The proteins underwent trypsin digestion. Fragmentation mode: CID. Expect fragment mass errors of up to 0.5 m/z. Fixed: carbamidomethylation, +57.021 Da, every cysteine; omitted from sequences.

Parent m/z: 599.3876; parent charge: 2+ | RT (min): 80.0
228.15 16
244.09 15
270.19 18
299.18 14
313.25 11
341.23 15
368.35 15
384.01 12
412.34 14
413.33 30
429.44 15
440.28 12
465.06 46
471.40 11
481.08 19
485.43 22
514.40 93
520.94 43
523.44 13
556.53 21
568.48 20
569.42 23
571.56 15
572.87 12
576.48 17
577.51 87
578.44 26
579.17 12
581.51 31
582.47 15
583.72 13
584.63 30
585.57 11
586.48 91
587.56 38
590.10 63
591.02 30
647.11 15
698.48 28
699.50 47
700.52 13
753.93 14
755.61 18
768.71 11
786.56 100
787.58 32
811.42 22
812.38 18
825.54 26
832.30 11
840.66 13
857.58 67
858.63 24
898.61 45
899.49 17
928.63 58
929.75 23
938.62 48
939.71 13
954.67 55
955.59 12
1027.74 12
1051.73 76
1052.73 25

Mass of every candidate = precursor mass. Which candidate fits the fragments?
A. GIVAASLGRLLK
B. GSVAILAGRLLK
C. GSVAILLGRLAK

Choice A, GIVAASLGRLLK. Match counts for b and y ions: 16 for A, 7 for B and 3 for C.

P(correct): 99%
Peak labels: b(3) = 270.19 | a(4) = 313.25 | b(4) = 341.23 | b(5) = 412.34 | b(9)++ = 413.33 | y(8)++ = 429.44 | y(9)++ = 465.06 | y(10)++ = 514.40 | y(5)-H2O = 568.48 | y(5)-NH3 = 569.42 | y(5) = 586.48 | y(5) isotope = 587.56 | prec-H2O++ = 590.10 | y(6) = 699.50 | y(6) isotope = 700.52 | y(7) = 786.56 | y(7) isotope = 787.58 | b(9) = 825.54 | y(8) = 857.58 | y(8) isotope = 858.63 | y(9) = 928.63 | y(9) isotope = 929.75 | b(10) = 938.62 | b(10) isotope = 939.71 | y(10) = 1027.74 | b(11) = 1051.73 | b(11) isotope = 1052.73